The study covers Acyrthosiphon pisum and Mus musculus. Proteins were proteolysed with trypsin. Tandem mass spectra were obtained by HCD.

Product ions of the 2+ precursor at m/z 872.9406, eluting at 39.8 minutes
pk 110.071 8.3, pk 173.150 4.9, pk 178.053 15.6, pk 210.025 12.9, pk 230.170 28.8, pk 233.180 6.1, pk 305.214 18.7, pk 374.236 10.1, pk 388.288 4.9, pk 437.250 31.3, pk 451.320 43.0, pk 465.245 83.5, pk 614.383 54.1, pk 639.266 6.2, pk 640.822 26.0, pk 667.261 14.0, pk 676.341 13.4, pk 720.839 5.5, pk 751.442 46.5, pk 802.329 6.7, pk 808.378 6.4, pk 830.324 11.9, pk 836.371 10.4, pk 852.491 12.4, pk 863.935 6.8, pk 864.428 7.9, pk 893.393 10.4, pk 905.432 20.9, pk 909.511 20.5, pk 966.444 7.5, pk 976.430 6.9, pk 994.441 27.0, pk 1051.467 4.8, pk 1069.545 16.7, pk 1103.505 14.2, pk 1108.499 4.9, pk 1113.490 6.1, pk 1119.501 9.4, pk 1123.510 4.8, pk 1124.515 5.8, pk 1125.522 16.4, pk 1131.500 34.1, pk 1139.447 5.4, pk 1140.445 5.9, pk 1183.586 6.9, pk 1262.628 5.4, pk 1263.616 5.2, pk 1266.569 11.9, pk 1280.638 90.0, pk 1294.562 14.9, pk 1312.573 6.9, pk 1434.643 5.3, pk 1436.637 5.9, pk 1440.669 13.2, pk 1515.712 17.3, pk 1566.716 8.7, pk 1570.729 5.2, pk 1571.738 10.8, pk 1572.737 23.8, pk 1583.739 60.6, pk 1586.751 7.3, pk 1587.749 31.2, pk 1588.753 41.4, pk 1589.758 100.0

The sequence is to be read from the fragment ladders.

The precursor sits at m/z 872.9406 with charge 2+, so the neutral mass is 1743.867 Da.

y ladder, read from the C-terminal end, beginning with water plus a proton (19.018):
y1 451.320: +432.302 = K(+304.21)
y2 614.383: +163.063 = Y
y3 751.442: +137.059 = H
y4 852.491: +101.049 = T
y5 909.511: +57.020 = G
y6 1069.545: +160.034 = C(+57.02)
y7 1183.586: +114.041 = N
y8 1280.638: +97.052 = P
Beyond the last y ion, up to the whole peptide (MH+): 464.24 = C(+57.02) with the terminal +304.21

b ladder (N-terminus first), start = proton (1.007):
b1 465.245: +464.238 = C(+57.02) with the terminal +304.21
b3 676.341: +211.096 = a gap that may be N + P (this step gives no order)
b4 836.371: +160.030 = C(+57.02)
b5 893.393: +57.022 = G
b6 994.441: +101.048 = T
b7 1131.500: +137.059 = H
b8 1294.562: +163.062 = Y
Subtract the last b ion from the whole peptide (MH+, less water): 432.30 = K(+304.21)

This spectrum was matched to [+304.2071]-C[+57.0215]PNC[+57.0215]GTHYK[+304.2071], which has a computed mass of 1743.868 Da.

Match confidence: 0.99
Fragment matches: [(110.071, "Imm-H"), (305.214, "intact tag"), (437.250, "a1"), (451.320, "y1"), (465.245, "b1"), (614.383, "y2"), (639.266, "b8-NH3(2+)"), (640.822, "y8(2+)"), (667.261, "int(PNC[+57.0215]GTH)"), (676.341, "b3"), (751.442, "y3"), (808.378, "a4"), (836.371, "b4"), (852.491, "y4"), (863.935, "precursor-H2O(2+)"), (864.428, "precursor-NH3(2+)"), (893.393, "b5"), (909.511, "y5"), (966.444, "a6"), (976.430, "b6-H2O"), (994.441, "b6"), (1069.545, "y6"), (1103.505, "a7"), (1113.490, "b7-H2O"), (1131.500, "b7"), (1183.586, "y7"), (1262.628, "y8-H2O"), (1263.616, "y8-NH3"), (1266.569, "a8"), (1280.638, "y8"), (1294.562, "b8")]